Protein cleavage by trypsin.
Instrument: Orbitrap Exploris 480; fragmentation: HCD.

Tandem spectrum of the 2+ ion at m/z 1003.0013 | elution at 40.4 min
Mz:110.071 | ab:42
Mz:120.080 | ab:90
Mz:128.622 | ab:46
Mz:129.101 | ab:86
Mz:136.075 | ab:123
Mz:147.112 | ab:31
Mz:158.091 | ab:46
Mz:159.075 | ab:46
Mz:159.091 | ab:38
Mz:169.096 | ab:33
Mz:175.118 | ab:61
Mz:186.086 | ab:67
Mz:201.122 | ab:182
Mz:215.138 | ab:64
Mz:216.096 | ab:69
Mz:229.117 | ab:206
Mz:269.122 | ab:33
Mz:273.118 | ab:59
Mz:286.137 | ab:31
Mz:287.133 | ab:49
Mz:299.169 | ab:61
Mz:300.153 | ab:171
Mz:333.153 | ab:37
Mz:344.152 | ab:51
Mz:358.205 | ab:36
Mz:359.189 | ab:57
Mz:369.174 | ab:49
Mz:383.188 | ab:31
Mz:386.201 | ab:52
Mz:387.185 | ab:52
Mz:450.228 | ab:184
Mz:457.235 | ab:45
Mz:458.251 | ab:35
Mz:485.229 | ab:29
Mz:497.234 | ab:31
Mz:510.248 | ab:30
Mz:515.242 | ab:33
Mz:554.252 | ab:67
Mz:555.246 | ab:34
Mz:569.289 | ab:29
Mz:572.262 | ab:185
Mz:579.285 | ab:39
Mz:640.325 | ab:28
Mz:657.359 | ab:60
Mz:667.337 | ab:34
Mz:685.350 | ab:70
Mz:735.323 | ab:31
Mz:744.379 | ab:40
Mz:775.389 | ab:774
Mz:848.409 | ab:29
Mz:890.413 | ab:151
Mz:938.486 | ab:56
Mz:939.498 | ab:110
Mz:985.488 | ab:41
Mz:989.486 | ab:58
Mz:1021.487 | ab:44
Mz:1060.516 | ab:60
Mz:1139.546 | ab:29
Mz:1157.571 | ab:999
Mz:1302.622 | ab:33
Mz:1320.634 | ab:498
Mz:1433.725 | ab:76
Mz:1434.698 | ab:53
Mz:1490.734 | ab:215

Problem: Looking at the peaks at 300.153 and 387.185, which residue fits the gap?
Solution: With a residue mass of 87.032, serine (S) matches the gap of 87.032.

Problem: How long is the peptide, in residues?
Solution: Residues: 19.

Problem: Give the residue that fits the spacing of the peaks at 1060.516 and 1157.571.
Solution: The difference is 97.055, which corresponds to proline (P), residue mass 97.053.

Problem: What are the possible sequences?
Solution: DIASQGIYPAVDPLDSTSR (confidence 0.99)

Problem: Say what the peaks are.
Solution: 136.08 Y immonium | 158.09 y1-NH3 | 159.08 int(AS) | 169.10 int(PA) | 175.12 y1 | 186.09 int(QG) | 201.12 a2 | 216.10 int(SQ) | 229.12 b2 | 269.12 int(ASQ-H2O) | 273.12 int(SQG) | 286.14 int(AVD) | 287.13 int(ASQ) | 299.17 int(QGI) | 300.15 b3 | 344.15 int(ASQG) | 359.19 a4 | 369.17 b4-H2O | 383.19 int(PAVD) | 386.20 int(SQGI) | 387.19 b4 | 450.23 y4 | 497.23 b5-H2O | 515.24 b5 | 554.25 b6-H2O | 572.26 b6 | 579.29 y11²⁺ | 667.34 b7-H2O | 685.35 b7 | 775.39 y7 | 848.41 b8 | 890.41 y8 | 989.49 y9 | 1060.52 y10 | 1157.57 y11 | 1302.62 y12-H2O | 1320.63 y12 | 1433.73 y13 | 1490.73 y14